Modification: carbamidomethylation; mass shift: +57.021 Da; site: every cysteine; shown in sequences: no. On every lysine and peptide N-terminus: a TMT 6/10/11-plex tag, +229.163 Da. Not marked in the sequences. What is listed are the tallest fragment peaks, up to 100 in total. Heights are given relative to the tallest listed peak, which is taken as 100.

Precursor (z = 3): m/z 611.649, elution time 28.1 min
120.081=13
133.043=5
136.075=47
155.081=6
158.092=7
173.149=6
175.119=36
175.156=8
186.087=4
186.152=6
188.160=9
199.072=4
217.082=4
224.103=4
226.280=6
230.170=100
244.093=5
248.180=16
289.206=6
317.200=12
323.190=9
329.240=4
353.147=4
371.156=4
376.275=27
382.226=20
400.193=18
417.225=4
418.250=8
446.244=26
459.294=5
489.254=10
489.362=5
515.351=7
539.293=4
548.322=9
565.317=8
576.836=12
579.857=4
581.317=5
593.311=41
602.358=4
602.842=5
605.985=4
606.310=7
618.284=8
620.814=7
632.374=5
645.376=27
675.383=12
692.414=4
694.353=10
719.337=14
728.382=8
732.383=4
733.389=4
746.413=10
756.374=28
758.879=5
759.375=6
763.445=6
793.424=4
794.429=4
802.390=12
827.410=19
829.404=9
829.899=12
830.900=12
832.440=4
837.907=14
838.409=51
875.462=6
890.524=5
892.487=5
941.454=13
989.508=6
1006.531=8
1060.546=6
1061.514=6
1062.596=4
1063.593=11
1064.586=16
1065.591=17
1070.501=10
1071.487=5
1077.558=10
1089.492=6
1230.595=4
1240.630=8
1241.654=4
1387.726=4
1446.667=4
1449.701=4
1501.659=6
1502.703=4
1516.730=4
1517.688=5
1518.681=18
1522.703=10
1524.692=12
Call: SEFYANEACKR
Confidence: 99%
Competing matches: none
Modified residues: only the fixed ones
Monoisotopic mass: 1831.9293 Da
Matched intensity: 49%
Backbone bonds with an ion: 9 of 10
Precursor neutral mass: 1831.925 Da
Stretches of unproven order: C9-K10
Ions assigned:
120.08  imm F
133.04  imm C(cam)
136.08  imm Y
158.09  y1-NH3
175.12  y1
230.17  intact tag
289.21  a1
317.20  b1
382.23  y4^2
418.25  a2
446.24  b2
515.35  y2-NH3
539.29  y7^2
565.32  a3
593.31  b3
620.81  y8^2
675.38  y3-NH3
692.41  y3
694.35  y9^2
728.38  a4
746.41  y4-NH3
756.37  b4
758.88  y10^2
759.38  y10^2 iso1
763.45  y4
827.41  b5
875.46  y5-NH3
892.49  y5
941.45  b6
989.51  y6-NH3
1006.53  y6
1060.55  y7-NH3
1070.50  b7
1077.56  y7
1240.63  y8
1516.73  y10

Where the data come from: Species: Homo sapiens. Conditions of this sample: strain: SaOS-2; material: osteosarcoma cells; tmt mix: MST4 overexpression and empty vector control, three replicates each. The digest was prepared with trypsin. Measured on Orbitrap Fusion (HCD).